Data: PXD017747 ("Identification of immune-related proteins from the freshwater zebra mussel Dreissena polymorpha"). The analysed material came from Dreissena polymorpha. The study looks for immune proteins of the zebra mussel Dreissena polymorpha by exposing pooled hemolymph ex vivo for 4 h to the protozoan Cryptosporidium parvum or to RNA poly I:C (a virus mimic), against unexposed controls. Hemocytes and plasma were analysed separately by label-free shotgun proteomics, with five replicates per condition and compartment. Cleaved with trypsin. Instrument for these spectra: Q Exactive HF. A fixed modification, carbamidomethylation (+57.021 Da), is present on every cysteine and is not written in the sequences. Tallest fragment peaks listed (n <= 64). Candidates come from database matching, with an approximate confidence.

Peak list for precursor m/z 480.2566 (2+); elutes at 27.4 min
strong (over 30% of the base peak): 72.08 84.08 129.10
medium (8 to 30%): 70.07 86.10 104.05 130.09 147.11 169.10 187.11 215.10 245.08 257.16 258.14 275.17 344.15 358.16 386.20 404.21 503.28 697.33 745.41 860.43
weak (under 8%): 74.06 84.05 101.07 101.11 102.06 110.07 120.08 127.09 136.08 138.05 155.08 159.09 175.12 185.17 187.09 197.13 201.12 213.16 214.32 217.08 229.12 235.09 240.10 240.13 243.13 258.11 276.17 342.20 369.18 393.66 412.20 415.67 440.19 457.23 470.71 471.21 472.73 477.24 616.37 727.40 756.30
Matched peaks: 147.11 -> y1, 275.17 -> y2, 404.21 -> y3, 503.28 -> y4, 616.37 -> y5, 745.41 -> y6, 860.43 -> y7, 215.10 -> b2, 344.15 -> b3, 457.23 -> b4, 129.10 -> y1-H2O, 130.09 -> y1-NH3, 257.16 -> y2-H2O, 258.14 -> y2-NH3, 386.20 -> y3-H2O, 727.40 -> y6-H2O, 187.11 -> a2, 185.17 -> internal-LV-CO, 201.12 -> internal-VE-CO, 213.16 -> internal-LV, 217.08 -> internal-DE-CO, 229.12 -> internal-VE, 240.10 -> internal-EQ-H2O, 243.13 -> internal-EL, 245.08 -> internal-DE, 258.11 -> internal-EQ, 342.20 -> internal-ELV, 358.16 -> internal-DEL, 72.08 -> imm(V), 84.05 -> imm(E-H2O), 84.08 -> imm(K-NH3), 86.10 -> imm(L/I), 101.07 -> imm(Q), 101.11 -> imm(K), 102.06 -> imm(E)
Top hit: VDELVEQK (prob. 99%)
Modifications: none
Molecular formula: C41H70N10O16
Calculated mass: 958.4971 Da
Precursor error: +1.6 ppm
Intensity explained: 77%
Cleavages seen: 7 of 7
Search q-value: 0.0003
Protein's organism: Dreissena polymorpha
Measured neutral mass: 958.499 Da